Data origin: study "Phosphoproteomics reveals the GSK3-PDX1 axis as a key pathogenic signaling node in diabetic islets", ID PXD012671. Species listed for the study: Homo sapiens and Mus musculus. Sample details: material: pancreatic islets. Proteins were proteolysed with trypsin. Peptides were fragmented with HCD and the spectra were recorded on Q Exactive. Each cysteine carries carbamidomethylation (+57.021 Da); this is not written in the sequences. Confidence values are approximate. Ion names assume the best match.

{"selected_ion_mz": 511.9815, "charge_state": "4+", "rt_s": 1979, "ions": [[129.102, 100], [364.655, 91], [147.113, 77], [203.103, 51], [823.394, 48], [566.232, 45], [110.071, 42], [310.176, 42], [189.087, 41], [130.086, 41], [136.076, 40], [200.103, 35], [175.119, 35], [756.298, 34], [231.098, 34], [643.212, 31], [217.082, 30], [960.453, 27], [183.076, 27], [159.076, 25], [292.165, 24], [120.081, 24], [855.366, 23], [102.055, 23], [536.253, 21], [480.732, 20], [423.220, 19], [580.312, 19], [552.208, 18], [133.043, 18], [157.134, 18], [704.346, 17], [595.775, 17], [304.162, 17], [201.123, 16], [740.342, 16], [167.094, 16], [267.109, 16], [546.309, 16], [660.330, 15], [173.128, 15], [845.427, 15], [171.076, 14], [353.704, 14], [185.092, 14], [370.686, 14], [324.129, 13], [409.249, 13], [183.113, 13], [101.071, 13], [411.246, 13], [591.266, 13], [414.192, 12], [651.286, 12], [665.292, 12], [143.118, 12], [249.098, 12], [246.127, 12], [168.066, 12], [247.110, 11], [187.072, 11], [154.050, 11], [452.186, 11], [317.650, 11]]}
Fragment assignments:
147.11,y1+
310.18,y2+
845.43,y7+
423.22,y7++
960.45,y8+
480.73,y8++
595.78,y10++
217.08,b2+
643.21,b5+
756.30,b6+
855.37,b7+
129.10,y1-H2O+
130.09,y1-NH3+
292.17,y2-H2O+
189.09,a2+
101.07,imm(Q)
102.06,imm(E)
110.07,imm(H)
133.04,imm(C(cam))
136.08,imm(Y)
What it could be: {"SEEHCIVTEDGNQHVYK": "almost certain, 99%"}
Modifications: only the fixed ones
Formula: C85H129N25O32S
Mass error: +0.6 ppm
Cleavages seen: 8 of 16
From protein: Pyridine nucleotide-disulfide oxidoreductase domain-containing protein 1 (PYROXD1, Q8WU10)
Protein's organism: Homo sapiens
Measured neutral mass: 2043.897 Da